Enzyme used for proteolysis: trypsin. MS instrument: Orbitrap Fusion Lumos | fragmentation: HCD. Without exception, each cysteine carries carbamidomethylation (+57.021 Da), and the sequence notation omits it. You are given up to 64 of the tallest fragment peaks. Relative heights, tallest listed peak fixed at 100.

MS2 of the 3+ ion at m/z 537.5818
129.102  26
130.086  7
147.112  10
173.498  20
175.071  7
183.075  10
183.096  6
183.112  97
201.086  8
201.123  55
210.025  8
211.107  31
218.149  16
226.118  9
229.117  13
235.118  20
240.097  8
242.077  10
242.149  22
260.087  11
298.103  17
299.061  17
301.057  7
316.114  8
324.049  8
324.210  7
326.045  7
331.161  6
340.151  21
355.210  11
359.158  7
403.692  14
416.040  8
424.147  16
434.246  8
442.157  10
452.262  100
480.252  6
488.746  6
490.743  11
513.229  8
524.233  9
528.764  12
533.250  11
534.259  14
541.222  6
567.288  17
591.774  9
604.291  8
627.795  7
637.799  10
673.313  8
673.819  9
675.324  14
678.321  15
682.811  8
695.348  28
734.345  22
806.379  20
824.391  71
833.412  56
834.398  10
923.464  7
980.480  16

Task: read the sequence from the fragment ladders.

The 3+ precursor at m/z 537.5818 corresponds to a neutral mass of 1609.724 Da.

From a start of water plus a proton (19.018), the y ions read from the C-terminal end:
y1 147.112: +128.094 = K
y2 218.149: +71.037 = A
y3 355.210: +137.061 = H
y4 452.262: +97.052 = P
y5 567.288: +115.026 = D
y6 695.348: +128.060 = Q
y7 824.391: +129.043 = E
y8 923.464: +99.073 = V
y9 980.480: +57.016 = G
Taking the last y ion from MH+ leaves 630.25 = a gap, not read here

Putting the steps together: {630.25}GVEQDPHAK. This is not a full sequence.

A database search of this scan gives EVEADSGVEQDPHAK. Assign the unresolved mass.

630.25: EVEADS, 630.250 by calculation
The whole peptide comes to 1609.722 Da, against 1609.724 measured.

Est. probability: 0.99
Marked peaks: 129.102 is y1-H2O+, 130.086 is y1-NH3+, 147.112 is y1+, 183.075 is internal EA-H2O, 201.086 is internal EA, 201.123 is a2+, 211.107 is b2-H2O+, 218.149 is y2+, 229.117 is b2+, 235.118 is internal PH, 242.077 is internal DSG-H2O, 260.087 is internal DSG, 298.103 is internal EAD-H2O, 316.114 is internal EAD, 340.151 is b3-H2O+, 355.210 is y3+, 359.158 is internal DSGV, 403.692 is y7-H2O++, 452.262 is y4+, 490.743 is y9++, 534.259 is y10++, 567.288 is y5+, 591.774 is y11++, 678.321 is y6-NH3+, 682.811 is y13-H2O++, 695.348 is y6+, 806.379 is y7-H2O+, 824.391 is y7+, 923.464 is y8+, 980.480 is y9+